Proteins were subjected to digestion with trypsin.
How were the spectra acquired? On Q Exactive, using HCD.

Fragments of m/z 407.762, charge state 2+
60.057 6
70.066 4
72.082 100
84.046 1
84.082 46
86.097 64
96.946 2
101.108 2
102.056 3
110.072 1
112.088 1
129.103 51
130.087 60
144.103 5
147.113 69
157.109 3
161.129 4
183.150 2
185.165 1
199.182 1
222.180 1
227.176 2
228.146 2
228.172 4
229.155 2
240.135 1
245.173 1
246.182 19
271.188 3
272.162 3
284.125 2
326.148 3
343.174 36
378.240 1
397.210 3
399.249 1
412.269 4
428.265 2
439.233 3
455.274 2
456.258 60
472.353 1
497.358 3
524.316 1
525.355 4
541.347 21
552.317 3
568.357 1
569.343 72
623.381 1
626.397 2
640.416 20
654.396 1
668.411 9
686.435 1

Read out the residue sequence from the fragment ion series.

Since the precursor at m/z 407.762 has charge 2+, its neutral mass is 813.509 Da.

Start at 19.018 (water plus a proton) and follow the y series from the C-terminus:
y1 147.113: +128.095 = K
y2 246.182: +99.069 = V
y4 472.353: +226.171 = perhaps L/I + L/I
Step from the final y ion to the whole peptide (MH+): 342.16 = perhaps R + W (order unknown)

b ions read from the N-terminal end; the starting point is a proton (1.007):
b2 228.146: +227.139 = perhaps A + R, or L/I + N, or Q + V (order unknown)
b3 343.174: +115.028 = D
b4 456.258: +113.084 = L/I
b5 569.343: +113.085 = L/I
b6 668.411: +99.068 = V
Last b ion to MH+ minus water: 128.10 = K

These steps get as far as <227.139>DLLVK, leaving the gaps open. L is written for L/I.

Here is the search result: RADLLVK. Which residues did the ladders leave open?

227.139: RA, 227.138 by calculation
Whole peptide: calculated 813.507 Da, measured 813.509.

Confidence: near certain, 99%
Fragment matches: 72.082: Imm-V | 569.343: b5 | 147.113: y1 | 86.097: Imm-L/I | 130.087: y1-NH3 | 456.258: b4 | 129.103: y1-H2O | 84.082: Imm-K-NH3 | 343.174: b3 | 541.347: a5 | 640.416: a6 | 246.182: y2 | 668.411: b6 | 228.172: y2-H2O | 326.148: b3-NH3 | 439.233: b4-NH3 | 552.317: b5-NH3 | 101.108: Imm-K | 227.176: internal LL | 228.146: b2 | 428.265: a4 | 229.155: y2-NH3 | 112.088: Imm-R-NH3 | 472.353: y4 | 199.182: internal LL-CO | 399.249: parent-NH3^2